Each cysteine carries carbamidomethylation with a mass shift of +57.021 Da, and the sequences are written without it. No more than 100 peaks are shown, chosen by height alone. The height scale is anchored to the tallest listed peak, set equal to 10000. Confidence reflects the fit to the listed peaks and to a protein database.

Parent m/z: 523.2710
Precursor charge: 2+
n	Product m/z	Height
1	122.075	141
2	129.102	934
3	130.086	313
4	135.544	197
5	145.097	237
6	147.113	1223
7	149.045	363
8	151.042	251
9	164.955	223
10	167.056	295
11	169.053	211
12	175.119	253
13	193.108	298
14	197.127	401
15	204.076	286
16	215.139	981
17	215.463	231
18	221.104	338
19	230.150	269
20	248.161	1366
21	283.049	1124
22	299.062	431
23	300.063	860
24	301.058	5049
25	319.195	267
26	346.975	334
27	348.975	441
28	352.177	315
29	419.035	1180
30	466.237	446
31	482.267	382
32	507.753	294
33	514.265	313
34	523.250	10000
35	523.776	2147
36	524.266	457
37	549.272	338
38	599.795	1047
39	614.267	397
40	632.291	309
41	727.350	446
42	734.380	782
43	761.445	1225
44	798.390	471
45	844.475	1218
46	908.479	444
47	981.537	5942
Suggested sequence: HM(ox)ELSLATK [near certain, 99%]
Theoretical neutral mass: 1044.5274 Da; Matched intensity: 20%; Bond coverage: 6 of 8; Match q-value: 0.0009; Protein: Prefoldin subunit 3 (LOC113497980, A0A7E5VZ63); Protein positions: 55-63; Taxon: Trichoplusia ni; Observed mass: 1044.527 Da
Peak labels:
147.113: y1
248.161: y2
319.195: y3
761.445: y7
908.479: y8
614.267: b5
727.350: b6
798.390: b7
129.102: y1-H2O
130.086: y1-NH3
230.150: y2-H2O
844.475: y8-CH4SO
221.104: b2-CH4SO
514.265: parent-H2O++

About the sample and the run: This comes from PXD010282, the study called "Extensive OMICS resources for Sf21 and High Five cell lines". Species listed for the study: Spodoptera frugiperda and Trichoplusia ni. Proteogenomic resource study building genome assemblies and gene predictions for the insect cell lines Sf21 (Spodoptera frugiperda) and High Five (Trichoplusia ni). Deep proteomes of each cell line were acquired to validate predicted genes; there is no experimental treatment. Sample details: strain: High Five; material: cells; extract: tryptic peptides, high pH reversed-phase prefractionated; method: MaxQuant Andromeda peak list, HCD FTMS. The protease used was trypsin. Fragment m/z values are singly charged equivalents where a charge could be assigned, and as recorded otherwise.